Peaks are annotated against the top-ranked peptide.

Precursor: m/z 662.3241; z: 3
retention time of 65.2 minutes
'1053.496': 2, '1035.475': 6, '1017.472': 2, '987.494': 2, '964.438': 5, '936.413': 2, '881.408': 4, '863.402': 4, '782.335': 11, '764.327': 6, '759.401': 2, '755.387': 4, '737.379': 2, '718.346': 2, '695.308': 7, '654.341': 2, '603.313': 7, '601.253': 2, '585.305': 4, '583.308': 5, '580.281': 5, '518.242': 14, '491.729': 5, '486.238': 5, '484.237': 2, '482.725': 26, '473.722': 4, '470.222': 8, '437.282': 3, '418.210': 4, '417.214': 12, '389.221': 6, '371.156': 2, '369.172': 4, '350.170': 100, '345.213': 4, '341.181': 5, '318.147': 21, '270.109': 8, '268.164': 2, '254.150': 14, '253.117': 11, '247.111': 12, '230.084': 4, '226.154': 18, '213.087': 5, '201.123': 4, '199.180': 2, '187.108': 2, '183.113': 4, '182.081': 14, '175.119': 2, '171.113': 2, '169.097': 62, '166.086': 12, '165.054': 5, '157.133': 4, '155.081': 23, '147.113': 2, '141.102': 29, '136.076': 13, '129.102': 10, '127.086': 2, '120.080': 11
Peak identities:
  127.086 int. PG-CO
  136.076 imm(Y)
  141.102 int. PA-CO
  155.081 int. PG
  169.097 int. PA
  171.113 int. AV
  182.081 y1
  183.113 b2-CH4SO
  187.108 int. SV
  201.123 int. VT
  213.087 int. DP
  247.111 b2
  253.117 y2
  254.150 b3-CH4SO
  268.164 int. VPA
  270.109 int. DPG
  318.147 b3
  350.170 y3
  371.156 int. TDPG
  389.221 a4
  417.214 b4
  580.281 b5
  603.313 y6
  695.308 b6
  718.346 y7
  764.327 b7-H2O
  782.335 b7
  863.402 b8-H2O
  881.408 b8
  964.438 b9-H2O
  1035.475 b10-H2O
  1053.496 b10
Assignment: VM(ox)AVYDSVTAITDPGVPAY
Certainty: confident
PTMs: oxidation on M2
Elemental formula: C89H137N19O30S
Calculated monoisotopic mass: 1983.9499 Da
Mass error: +0.3 ppm
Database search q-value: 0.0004
Neutral mass: 1983.950 Da

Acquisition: The peptides come from proteins digested with trypsin. Fragmentation method: HCD.